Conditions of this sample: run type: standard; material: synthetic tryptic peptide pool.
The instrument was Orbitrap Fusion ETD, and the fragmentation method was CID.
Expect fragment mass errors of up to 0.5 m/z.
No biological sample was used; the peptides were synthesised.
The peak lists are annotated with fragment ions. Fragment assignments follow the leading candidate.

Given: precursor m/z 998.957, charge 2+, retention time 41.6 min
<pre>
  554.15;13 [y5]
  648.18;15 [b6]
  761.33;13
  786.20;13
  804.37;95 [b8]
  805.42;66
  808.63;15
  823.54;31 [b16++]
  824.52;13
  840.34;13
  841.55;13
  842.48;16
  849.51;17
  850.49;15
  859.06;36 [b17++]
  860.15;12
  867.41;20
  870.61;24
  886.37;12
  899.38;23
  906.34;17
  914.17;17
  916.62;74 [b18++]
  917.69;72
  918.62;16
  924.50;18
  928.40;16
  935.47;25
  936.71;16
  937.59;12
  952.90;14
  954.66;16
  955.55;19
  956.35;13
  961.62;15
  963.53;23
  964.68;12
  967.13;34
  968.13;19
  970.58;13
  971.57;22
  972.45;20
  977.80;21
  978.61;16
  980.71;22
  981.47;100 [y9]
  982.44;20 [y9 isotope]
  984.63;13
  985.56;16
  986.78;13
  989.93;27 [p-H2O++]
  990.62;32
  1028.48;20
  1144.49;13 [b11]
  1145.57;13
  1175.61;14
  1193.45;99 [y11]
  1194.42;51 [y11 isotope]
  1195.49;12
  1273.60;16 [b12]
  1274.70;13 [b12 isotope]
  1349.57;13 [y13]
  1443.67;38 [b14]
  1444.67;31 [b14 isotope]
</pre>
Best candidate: WPHGAVGVPDQEGISDADF (confidence 0.99)
Molecular formula: C89H125N23O30
Calculated mass: 1995.8963 Da
Intensity explained: 43%
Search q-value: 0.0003
Order not shown by the fragments: W1-V6, G7-V8, P9-D10, G13-I14, S15-D16